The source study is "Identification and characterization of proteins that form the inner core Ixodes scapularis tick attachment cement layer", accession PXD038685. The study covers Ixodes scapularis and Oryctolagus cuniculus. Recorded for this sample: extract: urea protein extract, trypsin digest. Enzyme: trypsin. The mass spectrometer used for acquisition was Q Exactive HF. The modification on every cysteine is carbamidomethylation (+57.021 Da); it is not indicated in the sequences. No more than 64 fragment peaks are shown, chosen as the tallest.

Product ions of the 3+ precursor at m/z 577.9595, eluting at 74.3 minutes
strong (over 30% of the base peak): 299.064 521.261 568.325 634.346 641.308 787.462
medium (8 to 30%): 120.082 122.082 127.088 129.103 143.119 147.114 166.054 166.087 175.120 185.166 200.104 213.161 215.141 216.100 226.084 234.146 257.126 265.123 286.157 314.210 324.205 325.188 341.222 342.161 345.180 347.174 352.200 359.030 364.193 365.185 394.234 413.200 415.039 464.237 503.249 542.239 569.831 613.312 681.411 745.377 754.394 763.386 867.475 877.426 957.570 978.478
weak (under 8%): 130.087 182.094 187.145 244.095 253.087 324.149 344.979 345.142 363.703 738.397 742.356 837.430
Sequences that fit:
1. GFHAEVITNELGTESK | 99%
Mods: none
Theoretical neutral mass: 1730.8475 Da
Share of listed intensity explained: 42%
Bonds covered: 12 of 15
Source protein: Cuticular protein, putative (IscW_ISCW008454, B7PRE4)
Residues: 79-94
Observed mass: 1730.857 Da
Fragment matches: imm F = 120.082, y1-H2O = 129.103, y1-NH3 = 130.087, y1 = 147.114, y2 = 234.146, internal VIT = 314.210, b3-H2O = 324.149, b3 = 342.161, internal TNE = 345.142, y3-H2O = 345.180, b4 = 413.200, y4 = 464.237, y5-H2O = 503.249, y5 = 521.261, b5 = 542.239, a6 = 613.312, y6 = 634.346, b6 = 641.308, y7-H2O = 745.377, b7 = 754.394, y7 = 763.386, b8-H2O = 837.430, y8 = 877.426, y9 = 978.478